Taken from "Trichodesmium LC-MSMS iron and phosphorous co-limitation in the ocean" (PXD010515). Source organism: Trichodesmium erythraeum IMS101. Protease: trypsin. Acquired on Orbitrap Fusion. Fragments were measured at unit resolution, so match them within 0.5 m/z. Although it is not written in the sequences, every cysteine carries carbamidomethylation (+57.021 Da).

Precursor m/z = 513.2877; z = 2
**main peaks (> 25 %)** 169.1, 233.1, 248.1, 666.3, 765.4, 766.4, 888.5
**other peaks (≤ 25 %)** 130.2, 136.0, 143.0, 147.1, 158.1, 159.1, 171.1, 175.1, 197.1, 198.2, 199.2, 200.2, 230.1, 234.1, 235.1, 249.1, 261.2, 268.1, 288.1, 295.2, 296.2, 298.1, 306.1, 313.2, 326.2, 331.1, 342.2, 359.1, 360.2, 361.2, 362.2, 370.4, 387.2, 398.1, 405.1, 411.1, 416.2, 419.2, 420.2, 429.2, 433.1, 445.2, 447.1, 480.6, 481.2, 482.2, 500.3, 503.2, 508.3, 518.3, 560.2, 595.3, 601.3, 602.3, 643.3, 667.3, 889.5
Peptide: M[Oxidation]IVASFLTK (99%)
Modifications: oxidation on M1 | Calculated monoisotopic mass: 1024.5627 Da | Backbone bonds with an ion: 7 of 8 | Measured neutral mass: 1024.561 Da
Assigned peaks: a2 = 233.1, y7 = 765.4, y6 = 666.3, y7 isotope = 766.4, y2 = 248.1, y1 = 147.1, b2 = 261.2, y5 = 595.3, y4 = 508.3, y3 = 361.2, y6 isotope = 667.3, y2-H2O = 230.1, b3 = 360.2, b5 = 518.3, y5++ = 298.1, b3-H2O = 342.2